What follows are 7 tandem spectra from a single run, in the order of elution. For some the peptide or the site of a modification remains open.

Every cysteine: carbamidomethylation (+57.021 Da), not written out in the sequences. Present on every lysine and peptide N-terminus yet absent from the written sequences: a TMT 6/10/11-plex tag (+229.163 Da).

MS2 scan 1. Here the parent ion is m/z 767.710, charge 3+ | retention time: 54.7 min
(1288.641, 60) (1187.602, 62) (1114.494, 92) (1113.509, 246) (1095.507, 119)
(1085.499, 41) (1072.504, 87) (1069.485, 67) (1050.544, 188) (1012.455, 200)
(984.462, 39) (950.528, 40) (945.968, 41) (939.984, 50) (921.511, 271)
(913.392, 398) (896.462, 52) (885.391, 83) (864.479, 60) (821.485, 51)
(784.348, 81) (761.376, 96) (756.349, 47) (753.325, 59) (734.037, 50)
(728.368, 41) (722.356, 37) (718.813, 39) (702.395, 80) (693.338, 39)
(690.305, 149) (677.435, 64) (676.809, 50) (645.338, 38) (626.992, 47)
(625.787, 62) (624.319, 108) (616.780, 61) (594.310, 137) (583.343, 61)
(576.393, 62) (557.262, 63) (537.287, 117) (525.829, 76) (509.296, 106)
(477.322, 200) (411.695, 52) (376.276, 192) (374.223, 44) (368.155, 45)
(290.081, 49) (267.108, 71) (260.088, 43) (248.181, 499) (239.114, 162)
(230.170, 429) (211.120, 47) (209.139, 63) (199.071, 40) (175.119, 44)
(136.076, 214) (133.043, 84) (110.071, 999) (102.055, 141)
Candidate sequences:
  GSYSCEVTHEGSTVTKT: 90%
Observed mass: 2300.108 Da | Peptide ends: one end was not made by the enzyme
Peak labels:
  102.055 y1-H2O+
  110.071 H immonium
  133.043 C(cam) immonium
  136.076 Y immonium
  211.120 int TH-CO
  230.170 whole tag
  239.114 int TH
  267.108 int HE
  290.081 int CE
  368.155 int THE
  374.223 b2+
  477.322 y2+
  509.296 a3+
  537.287 b3+
  616.780 b9-H2O++
  624.319 b4+
  625.787 b9++
  645.338 y10++
  677.435 y4+
  690.305 b10++
  718.813 b11++
  753.325 b12-H2O++
  756.349 a5+
  784.348 b5+
  885.391 a6+
  913.392 b6+
  984.462 a7+
  1012.455 b7+
  1095.507 b8-H2O+
  1113.509 b8+

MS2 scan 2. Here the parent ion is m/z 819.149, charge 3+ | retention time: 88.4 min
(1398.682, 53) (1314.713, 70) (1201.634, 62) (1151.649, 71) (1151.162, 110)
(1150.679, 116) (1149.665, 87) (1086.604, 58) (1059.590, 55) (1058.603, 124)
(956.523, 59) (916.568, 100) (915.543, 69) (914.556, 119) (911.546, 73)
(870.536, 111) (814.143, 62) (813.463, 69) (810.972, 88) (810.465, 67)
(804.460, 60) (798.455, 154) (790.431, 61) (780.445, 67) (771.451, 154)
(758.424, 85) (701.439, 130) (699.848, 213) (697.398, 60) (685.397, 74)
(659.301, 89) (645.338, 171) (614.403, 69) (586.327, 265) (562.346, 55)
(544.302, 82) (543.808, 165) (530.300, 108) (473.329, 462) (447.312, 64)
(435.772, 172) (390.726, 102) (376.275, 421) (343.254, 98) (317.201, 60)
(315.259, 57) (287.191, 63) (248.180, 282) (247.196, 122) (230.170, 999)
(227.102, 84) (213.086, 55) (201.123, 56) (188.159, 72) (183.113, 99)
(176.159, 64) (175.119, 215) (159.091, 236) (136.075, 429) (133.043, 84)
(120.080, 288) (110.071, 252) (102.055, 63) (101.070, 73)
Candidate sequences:
  GITISVNLLLDSEPSGRPK picked at isotope +1: 95%
Protein match: Lipopolysaccharide-binding protein (LBP, Q2TBI0) | Residues: 135-153 | Observed mass: 2454.425 Da (M+1 peak)
Peak labels:
  102.055 E immonium
  230.170 whole tag
  287.191 b1+
  376.275 y1+
  435.772 y6++
  473.329 y2+
  543.808 y8++
  614.403 b4+
  701.439 b5+
  870.536 y6+
  914.556 b7+
  1086.604 y8+
  1201.634 y9+
  1314.713 y10+

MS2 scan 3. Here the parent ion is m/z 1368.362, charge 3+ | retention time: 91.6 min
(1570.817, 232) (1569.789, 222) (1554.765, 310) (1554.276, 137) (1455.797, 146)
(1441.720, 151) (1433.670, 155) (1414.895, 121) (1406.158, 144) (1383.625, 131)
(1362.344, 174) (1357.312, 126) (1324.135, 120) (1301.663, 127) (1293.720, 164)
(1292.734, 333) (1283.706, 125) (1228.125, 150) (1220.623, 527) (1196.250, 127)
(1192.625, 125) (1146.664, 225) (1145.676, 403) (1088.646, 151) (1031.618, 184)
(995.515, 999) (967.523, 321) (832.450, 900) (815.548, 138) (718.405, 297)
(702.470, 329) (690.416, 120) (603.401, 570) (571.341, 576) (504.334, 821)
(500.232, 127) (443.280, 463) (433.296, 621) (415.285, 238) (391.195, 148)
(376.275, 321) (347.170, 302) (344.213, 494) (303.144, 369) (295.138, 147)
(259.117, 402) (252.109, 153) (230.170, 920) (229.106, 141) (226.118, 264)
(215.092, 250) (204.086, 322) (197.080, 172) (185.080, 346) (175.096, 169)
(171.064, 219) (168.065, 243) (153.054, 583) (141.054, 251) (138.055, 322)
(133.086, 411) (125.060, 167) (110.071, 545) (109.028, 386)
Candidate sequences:
  NVQFNYPQPSVTDVTQNSFHNYFGGSEIVVAGK picked at isotope +1: 75%
  NVQFNYPQPSVTDVTQNSFHN[Deamidated]YFGGSEIVVAGK: 10%
  another sequence or form: 15%
Protein match: Inter-alpha-trypsin inhibitor heavy chain 2 (ITIH2, A0AAA9RW75) | Residues: 573-605 | Observed mass: 4102.064 Da (M+1 peak)
Peak labels for the leading candidate:
  110.071 H immonium
  226.118 int PQ
  230.170 whole tag
  252.109 int HN
  344.213 b1+
  376.275 y1+
  415.285 a2+
  433.296 y2+
  443.280 b2+
  500.232 int PSVTD
  504.334 y3+
  571.341 b3+
  603.401 y4+
  690.416 a4+
  702.470 y5+
  718.405 b4+
  815.548 y6+
  832.450 b5+
  967.523 a6+
  995.515 b6+
  1031.618 y8+
  1088.646 y9+
  1145.676 y10+
  1192.625 a8+
  1220.623 b8+
  1292.734 y11+
  1324.135 b21++
  1362.344 precursor-NH3+++
  1441.720 y25++
  1455.797 y12+
  1554.276 y27++
  1554.765 y27++ 13C

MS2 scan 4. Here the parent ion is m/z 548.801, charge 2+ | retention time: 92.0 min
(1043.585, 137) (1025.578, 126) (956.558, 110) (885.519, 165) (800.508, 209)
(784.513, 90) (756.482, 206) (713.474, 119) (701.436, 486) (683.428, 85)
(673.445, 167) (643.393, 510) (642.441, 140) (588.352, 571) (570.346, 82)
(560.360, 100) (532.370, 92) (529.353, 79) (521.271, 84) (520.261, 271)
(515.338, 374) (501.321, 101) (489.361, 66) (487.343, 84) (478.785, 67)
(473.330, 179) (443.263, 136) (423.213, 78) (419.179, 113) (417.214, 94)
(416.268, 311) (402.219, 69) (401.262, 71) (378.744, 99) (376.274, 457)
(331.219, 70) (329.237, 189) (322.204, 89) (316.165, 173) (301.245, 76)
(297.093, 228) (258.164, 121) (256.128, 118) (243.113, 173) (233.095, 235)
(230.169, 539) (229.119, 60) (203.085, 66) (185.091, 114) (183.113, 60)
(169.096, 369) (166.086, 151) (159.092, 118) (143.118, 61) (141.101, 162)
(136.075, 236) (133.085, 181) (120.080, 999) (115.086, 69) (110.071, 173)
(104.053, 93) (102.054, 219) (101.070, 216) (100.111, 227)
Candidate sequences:
  TLGSIVM[Oxidation]M: 70%
  TLGSIVMM[Oxidation]: 25%
These differ only in where the modification sits.
Protein match: Complement factor H (CFH, Q28085) | Residues: 58-65 | Observed mass: 1095.587 Da
Peak labels for the leading candidate:
  104.053 M immonium
  230.169 whole tag
  233.095 y2-CH4SO+
  297.093 y2+
  331.219 b1+
  473.330 a3+
  501.321 b3+
  560.360 a4+
  570.346 b4-H2O+
  588.352 b4+
  673.445 a5+
  683.428 b5-H2O+
  701.436 b5+
  800.508 b6+

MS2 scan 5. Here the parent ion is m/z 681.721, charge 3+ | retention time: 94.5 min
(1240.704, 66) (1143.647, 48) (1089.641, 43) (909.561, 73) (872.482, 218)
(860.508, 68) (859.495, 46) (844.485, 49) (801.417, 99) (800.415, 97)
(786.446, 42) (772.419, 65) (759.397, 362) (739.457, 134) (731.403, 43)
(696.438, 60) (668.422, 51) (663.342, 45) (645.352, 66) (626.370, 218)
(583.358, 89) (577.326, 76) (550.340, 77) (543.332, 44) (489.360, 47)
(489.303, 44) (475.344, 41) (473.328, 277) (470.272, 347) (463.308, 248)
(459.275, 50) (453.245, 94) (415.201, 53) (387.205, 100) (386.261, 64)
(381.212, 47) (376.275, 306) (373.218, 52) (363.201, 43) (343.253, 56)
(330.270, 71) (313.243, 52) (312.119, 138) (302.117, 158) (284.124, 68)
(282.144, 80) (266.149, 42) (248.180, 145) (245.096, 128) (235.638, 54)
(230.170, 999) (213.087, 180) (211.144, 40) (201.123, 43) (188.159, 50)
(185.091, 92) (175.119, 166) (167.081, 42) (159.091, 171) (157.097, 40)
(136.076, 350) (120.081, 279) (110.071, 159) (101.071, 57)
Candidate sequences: unidentified
Observed mass: 2042.141 Da

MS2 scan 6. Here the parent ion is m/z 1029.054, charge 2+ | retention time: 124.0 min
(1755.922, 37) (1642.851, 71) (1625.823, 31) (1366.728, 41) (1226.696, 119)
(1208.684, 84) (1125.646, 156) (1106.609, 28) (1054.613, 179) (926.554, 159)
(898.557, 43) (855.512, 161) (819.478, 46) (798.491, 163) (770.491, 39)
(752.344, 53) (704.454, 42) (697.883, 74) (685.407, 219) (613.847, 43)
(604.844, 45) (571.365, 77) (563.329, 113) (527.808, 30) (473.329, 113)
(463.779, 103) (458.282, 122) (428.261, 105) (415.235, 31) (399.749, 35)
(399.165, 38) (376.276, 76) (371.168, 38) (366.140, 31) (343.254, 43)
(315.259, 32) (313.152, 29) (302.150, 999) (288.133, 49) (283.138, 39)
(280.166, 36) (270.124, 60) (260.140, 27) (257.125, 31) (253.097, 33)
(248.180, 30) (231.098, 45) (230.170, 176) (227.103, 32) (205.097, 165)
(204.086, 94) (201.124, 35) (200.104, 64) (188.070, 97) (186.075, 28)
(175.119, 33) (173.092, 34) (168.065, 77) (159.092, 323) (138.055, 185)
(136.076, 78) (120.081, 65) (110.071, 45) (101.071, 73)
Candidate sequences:
  LDLNLGAQATWTELPW: 99%
Protein match: Hemopexin (HPX, Q3SZV7) | Residues: 376-391 | Observed mass: 2056.093 Da | Peptide ends: one end was not made by the enzyme
Peak labels:
  101.071 Q immonium
  159.092 W immonium
  173.092 int AT
  200.104 int AQ
  205.097 y1+
  230.170 whole tag
  231.098 int TE
  257.125 int GAQ
  260.140 int TW-CO
  270.124 int TW-H2O
  288.133 int TW
  302.150 y2+
  315.259 a1+
  343.254 b1+
  415.235 y3+
  458.282 b2+
  571.365 b3+
  685.407 b4+
  798.491 b5+
  855.512 b6+
  898.557 a7+
  926.554 b7+
  1054.613 b8+
  1125.646 b9+
  1208.684 b10-H2O+
  1226.696 b10+
  1625.823 b13-NH3+
  1642.851 b13+

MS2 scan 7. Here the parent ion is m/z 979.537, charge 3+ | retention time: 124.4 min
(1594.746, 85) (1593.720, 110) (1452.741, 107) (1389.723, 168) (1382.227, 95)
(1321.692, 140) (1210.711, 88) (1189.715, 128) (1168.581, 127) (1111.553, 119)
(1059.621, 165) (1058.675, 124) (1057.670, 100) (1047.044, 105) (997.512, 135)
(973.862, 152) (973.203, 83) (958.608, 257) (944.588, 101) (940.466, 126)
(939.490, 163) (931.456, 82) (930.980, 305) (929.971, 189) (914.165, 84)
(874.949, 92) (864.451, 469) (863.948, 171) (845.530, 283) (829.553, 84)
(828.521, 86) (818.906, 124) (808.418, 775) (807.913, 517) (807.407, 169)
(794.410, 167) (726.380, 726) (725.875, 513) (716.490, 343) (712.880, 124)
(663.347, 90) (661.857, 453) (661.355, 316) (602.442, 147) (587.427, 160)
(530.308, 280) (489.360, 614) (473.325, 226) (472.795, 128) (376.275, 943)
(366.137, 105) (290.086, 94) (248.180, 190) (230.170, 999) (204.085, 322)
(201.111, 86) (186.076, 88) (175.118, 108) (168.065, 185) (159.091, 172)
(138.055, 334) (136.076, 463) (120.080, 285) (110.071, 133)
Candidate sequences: no confident match
Observed mass: 2935.589 Da

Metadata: Source species: Bos taurus. Proteins were cut into peptides with trypsin. Instrument | Q Exactive.